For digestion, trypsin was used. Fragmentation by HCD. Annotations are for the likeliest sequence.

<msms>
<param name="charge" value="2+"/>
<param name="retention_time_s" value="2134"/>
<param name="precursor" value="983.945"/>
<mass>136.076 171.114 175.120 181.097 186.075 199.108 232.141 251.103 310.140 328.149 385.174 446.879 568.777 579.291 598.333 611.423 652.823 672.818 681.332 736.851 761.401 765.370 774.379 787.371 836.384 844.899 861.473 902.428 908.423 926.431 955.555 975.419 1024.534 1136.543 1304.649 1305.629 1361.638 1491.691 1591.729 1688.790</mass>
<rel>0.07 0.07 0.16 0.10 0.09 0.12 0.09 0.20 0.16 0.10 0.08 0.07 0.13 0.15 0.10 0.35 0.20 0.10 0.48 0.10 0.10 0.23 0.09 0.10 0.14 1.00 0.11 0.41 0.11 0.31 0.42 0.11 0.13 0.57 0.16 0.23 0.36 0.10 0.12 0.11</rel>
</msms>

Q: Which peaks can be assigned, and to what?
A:
  136.076 imm Y
  171.114 int PT-CO
  175.120 y1
  181.097 int PT-H2O
  199.108 int PT
  251.103 a2
  310.140 int PTE-H2O
  328.149 int PTE
  385.174 int PTEG
  568.777 y8^2+
  579.291 y4
  652.823 y10^2+
  672.818 y11-NH3^2+
  681.332 y11^2+
  736.851 y12-H2O^2+
  765.370 y5
  787.371 y13-H2O^2+
  836.384 y14-NH3^2+
  844.899 y14^2+
  902.428 y6
  926.431 y15^2+
  975.419 precursor-NH3^2+
  1136.543 y8
  1304.649 y10
  1361.638 y11
  1591.729 y13
  1688.790 y14

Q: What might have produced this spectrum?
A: DYPTEGPAPHHWQFER (prob. 0.99)